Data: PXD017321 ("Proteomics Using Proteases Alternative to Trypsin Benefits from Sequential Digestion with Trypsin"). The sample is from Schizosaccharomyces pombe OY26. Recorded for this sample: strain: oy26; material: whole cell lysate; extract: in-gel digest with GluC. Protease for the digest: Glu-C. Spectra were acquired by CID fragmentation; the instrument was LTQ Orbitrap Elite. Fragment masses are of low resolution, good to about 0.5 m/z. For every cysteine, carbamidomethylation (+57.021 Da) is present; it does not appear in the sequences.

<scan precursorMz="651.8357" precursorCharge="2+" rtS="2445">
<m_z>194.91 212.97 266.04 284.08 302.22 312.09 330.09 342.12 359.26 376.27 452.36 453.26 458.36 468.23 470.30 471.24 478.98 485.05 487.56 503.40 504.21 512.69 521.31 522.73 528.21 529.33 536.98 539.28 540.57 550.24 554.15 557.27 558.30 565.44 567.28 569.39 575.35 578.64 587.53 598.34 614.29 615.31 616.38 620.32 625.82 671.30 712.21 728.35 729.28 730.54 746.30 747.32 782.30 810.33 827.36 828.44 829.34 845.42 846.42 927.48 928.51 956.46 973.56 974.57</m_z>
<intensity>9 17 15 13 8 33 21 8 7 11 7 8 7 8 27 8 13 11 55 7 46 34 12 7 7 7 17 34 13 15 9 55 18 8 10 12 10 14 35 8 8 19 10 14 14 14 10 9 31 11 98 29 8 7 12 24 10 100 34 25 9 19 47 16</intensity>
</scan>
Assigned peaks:
- 845.42: y9
- 746.30: y8
- 557.27: b5
- 487.56: y10²⁺
- 973.56: y10
- 504.21: y5
- 587.53: y12²⁺
- 846.42: y9 isotope
- 539.28: b5-H2O
- 312.09: b3-H2O
- 729.28: y8-NH3
- 747.32: y8 isotope
- 927.48: b9
- 330.09: b3
- 956.46: y10-NH3
- 558.30: b5 isotope
- 536.98: y11²⁺
- 212.97: b2-H2O
- 974.57: y10 isotope
- 671.30: b6
- 827.36: y9-H2O
- 575.35: y6
- 928.51: b9 isotope
- 728.35: b7
- 782.30: b8-NH3
- 302.22: a3
- 614.29: y7-H2O
- 529.33: a5
- 458.36: b4
Suggested sequence: [Acetyl]-STVKVNGAKNGGE
Assignment confidence: 0.99
Could also be: -
Mods: acetylation on the N-terminus
Theoretical neutral mass: 1301.6575 Da
Error: -0.5 ppm
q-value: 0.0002
Taxon: Schizosaccharomyces pombe
Stretches of unproven order: N10-E13